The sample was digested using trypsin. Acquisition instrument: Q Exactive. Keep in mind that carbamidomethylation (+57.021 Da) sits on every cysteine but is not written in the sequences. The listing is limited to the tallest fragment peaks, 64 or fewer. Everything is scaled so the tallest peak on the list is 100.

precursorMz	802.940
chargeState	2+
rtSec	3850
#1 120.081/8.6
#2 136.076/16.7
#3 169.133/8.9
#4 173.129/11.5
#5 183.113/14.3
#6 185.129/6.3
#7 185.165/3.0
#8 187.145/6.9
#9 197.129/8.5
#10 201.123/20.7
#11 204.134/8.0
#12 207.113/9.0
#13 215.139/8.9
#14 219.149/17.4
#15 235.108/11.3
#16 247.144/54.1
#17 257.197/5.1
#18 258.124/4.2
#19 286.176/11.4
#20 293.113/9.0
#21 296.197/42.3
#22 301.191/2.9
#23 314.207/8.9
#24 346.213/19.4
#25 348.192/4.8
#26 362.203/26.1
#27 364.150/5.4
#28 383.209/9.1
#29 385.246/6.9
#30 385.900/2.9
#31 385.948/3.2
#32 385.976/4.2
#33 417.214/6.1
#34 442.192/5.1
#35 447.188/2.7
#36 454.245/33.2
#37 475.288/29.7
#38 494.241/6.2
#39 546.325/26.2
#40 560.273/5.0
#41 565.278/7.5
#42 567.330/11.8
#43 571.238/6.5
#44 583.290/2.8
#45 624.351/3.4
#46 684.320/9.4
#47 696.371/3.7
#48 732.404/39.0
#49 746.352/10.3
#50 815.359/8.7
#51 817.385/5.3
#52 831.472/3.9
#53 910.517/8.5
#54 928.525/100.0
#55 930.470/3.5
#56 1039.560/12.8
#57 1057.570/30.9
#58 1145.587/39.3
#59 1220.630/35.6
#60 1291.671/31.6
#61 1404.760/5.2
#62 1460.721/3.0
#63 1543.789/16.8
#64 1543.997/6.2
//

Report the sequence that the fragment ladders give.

The precursor at m/z 802.940, charge 2+, has a neutral mass of 1603.865 Da.

y ions, from the C-terminus, starting at water plus a proton (19.018):
y2 204.134: +185.116 = perhaps G + K (order unknown)
y4 362.203: +158.069 = perhaps A + S, or G + T (order unknown)
y5 475.288: +113.085 = L/I
y6 546.325: +71.037 = A
y7 732.404: +186.079 = W
y8 831.472: +99.068 = V
y9 928.525: +97.053 = P
y10 1057.570: +129.045 = E
y11 1220.630: +163.060 = Y
y12 1291.671: +71.041 = A
y13 1404.760: +113.089 = L/I
End of the y ladder to MH+: 200.11 = perhaps L/I + S, or T + V (order unknown)

In the b series, reading runs from the N-terminus and begins at a proton (1.007):
b2 201.123: +200.116 = perhaps L/I + S, or T + V (order unknown)
b3 314.207: +113.084 = L/I
b4 385.246: +71.039 = A

Putting the steps together: <200.116>LAYEPVWAL<158.069><185.116>. This is not a full sequence. I and L are not distinguished.

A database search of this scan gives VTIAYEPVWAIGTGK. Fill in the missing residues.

VT weighs 200.116, for the gap of 200.116.
GT weighs 158.069, for the gap of 158.069.
GK weighs 185.116, for the gap of 185.116.
Peptide mass: 1603.861 Da (calculated).

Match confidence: confident
Fragment annotation:
immonium Y	136.076
int(PV-CO)	169.133
a2	173.129
b2-H2O	183.113
int(IA)	185.129
int(TI-CO)	187.145
int(PV)	197.129
b2	201.123
y2	204.134
int(AY-CO)	207.113
int(TI)	215.139
int(AY)	235.108
int(WA)	258.124
int(TIA)	286.176
int(YE)	293.113
b3-H2O	296.197
b3	314.207
int(IAY)	348.192
y4	362.203
int(AYE)	364.150
int(PVW)	383.209
b4	385.246
int(PVWA)	454.245
y5	475.288
y6	546.325
int(PVWAI)	567.330
int(PVWAIG)	624.351
y7	732.404
y8	831.472
y9-H2O	910.517
y9	928.525
y10-H2O	1039.560
y10	1057.570
y11	1220.630
y12	1291.671
y13	1404.760